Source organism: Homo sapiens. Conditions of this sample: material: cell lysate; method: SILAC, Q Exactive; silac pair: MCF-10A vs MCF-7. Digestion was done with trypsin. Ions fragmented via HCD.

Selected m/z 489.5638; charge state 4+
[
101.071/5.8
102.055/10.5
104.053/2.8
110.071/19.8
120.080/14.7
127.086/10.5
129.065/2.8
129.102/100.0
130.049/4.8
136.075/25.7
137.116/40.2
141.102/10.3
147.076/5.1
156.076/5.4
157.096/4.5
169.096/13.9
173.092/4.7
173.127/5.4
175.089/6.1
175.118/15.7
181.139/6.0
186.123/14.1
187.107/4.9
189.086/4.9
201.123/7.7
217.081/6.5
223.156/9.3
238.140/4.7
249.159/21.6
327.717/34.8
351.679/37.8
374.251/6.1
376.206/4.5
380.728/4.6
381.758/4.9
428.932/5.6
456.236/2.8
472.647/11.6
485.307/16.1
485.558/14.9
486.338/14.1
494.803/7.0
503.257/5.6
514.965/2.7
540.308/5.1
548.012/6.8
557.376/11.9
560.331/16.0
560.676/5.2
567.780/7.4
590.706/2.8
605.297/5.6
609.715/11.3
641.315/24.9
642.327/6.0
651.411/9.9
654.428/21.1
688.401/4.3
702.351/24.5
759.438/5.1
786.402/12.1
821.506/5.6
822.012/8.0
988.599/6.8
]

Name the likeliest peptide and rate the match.
KGKPELRKKVHPAVVIR, probability 0.99

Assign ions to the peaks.
175.118 -> y(1); 486.338 -> y(4); 557.376 -> y(5); 654.428 -> y(6); 327.717 -> y(6)(2+); 472.647 -> y(12)(3+); 548.012 -> y(14)(3+); 590.706 -> y(15)(3+); 609.715 -> y(16)(3+); 186.123 -> b(2); 540.308 -> b(5); 651.411 -> b(11)(2+); 169.096 -> b(2)-NH3; 485.307 -> p-NH3(4+); 102.055 -> E immonium; 110.071 -> H immonium; 485.558 -> p-NH3(4+) iso1

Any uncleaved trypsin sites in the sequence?
Missed after K1, R7, K8 and K9; count 4.

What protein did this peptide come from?
Large ribosomal subunit protein uL14 (RPL23, P62829), residues 67 to 83.

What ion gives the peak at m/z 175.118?
The identity of the m/z 175.118 peak is y(1): the last residue (R), charge 1+.